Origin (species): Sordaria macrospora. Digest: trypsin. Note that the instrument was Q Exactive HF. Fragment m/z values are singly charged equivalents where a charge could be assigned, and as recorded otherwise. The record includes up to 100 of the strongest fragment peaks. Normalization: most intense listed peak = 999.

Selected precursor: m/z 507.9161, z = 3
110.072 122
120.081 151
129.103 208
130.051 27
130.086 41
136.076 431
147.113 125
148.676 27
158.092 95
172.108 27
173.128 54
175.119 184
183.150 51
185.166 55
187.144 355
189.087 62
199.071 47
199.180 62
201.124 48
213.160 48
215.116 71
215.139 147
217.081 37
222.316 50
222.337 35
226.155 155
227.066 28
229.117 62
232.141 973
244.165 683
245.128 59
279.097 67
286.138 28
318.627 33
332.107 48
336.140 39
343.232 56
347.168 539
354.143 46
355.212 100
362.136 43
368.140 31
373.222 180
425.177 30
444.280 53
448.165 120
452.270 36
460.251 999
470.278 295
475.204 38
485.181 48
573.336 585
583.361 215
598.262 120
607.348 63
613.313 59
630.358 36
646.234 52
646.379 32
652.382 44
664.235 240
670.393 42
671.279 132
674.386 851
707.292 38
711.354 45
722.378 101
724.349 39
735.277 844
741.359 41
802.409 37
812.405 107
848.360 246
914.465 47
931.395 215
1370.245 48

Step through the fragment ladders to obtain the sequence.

Precursor at m/z 507.9161 and 3+, hence neutral mass 1520.726 Da.

y series, read from the C-terminus, beginning at water plus a proton (19.018):
y1 175.119: +156.101 = R
y2 232.141: +57.022 = G
y3 347.168: +115.027 = D
y4 460.251: +113.083 = L/I
y5 573.336: +113.085 = L/I
y6 674.386: +101.050 = T
How far from the last y ion to MH+? 847.35 = unidentified residues

Start at 1.007 (a proton) and follow the b series from the N-terminus:
b(n) 448.165: +447.158 = unidentified residues
b(n) 664.235: +216.070 = perhaps D + T, or E + S (order unknown)
b(n) 735.277: +71.042 = A
b(n) 848.360: +113.083 = L/I

These singly charged ions give only part of the sequence: <gap 447.158><gap 216.070>ALTLLDGR. Leu and Ile weigh the same, so both are written L.

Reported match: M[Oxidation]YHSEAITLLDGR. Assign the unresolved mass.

The gap of 447.158 is M[Oxidation]YH, calculated 447.158.
The gap of 216.070 is SE, calculated 216.075.
Calculated mass 1520.729 Da; observed 1520.726 Da.

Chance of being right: 99%
Matched peaks: 175.119 (y1), 232.141 (y2), 347.168 (y3), 460.251 (y4), 573.336 (y5), 674.386 (y6), 448.165 (b3), 664.235 (b5), 735.277 (b6), 368.140 (b6++), 848.360 (b7), 475.204 (b8++), 158.092 (y1-NH3), 215.116 (y2-NH3), 646.234 (b5-H2O), 671.279 (b6-CH4SO), 931.395 (b8-H2O), 187.144 (int IT-CO), 189.087 (int SE-CO), 199.071 (int SE-H2O), 201.124 (int LD-CO), 215.139 (int IT), 217.081 (int SE), 229.117 (int LD), 286.138 (int LDG), 354.143 (int HSE), 425.177 (int HSEA), 110.072 (Imm-H), 136.076 (Imm-Y)